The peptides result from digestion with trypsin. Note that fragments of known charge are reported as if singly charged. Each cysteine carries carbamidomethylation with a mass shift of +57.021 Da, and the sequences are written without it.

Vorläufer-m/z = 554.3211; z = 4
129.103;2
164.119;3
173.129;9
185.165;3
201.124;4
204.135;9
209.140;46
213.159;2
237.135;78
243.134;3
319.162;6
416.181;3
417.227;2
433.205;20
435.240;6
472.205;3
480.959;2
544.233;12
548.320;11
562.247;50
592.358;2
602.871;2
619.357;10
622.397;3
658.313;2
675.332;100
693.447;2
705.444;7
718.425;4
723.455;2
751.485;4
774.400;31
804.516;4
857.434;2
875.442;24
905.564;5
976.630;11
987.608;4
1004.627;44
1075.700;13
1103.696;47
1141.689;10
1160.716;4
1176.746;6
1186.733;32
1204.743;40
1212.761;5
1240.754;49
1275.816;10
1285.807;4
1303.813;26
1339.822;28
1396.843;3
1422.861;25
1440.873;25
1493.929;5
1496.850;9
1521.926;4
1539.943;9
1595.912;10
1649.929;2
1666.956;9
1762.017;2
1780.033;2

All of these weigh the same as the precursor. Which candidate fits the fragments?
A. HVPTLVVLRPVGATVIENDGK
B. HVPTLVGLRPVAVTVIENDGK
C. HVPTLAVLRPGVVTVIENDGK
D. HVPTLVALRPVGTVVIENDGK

Answer C: HVPTLAVLRPGVVTVIENDGK.

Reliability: 0.99
Peak labels:
ion	m/z
y1-H2O	129.103
internal VT-CO	173.129
internal VL-CO	185.165
internal VT	201.124
y2	204.135
a2	209.140
internal VL	213.159
b2	237.135
internal IE	243.134
y3	319.162
y4-NH3	416.181
b4-H2O	417.227
y4	433.205
b4	435.240
internal IEND	472.205
b14³⁺	480.959
y5-H2O	544.233
b5	548.320
y5	562.247
b6	619.357
y6	675.332
b7	718.425
y7	774.400
y8-H2O	857.434
y8	875.442
b9	987.608
b11	1141.689
a12	1212.761
b12	1240.754
b13	1339.822
b14-H2O	1422.861
b14	1440.873
y14	1496.850
b15-H2O	1521.926
b15	1539.943
y15	1595.912
y16-NH3	1649.929
y16	1666.956
y17-H2O	1762.017
y17	1780.033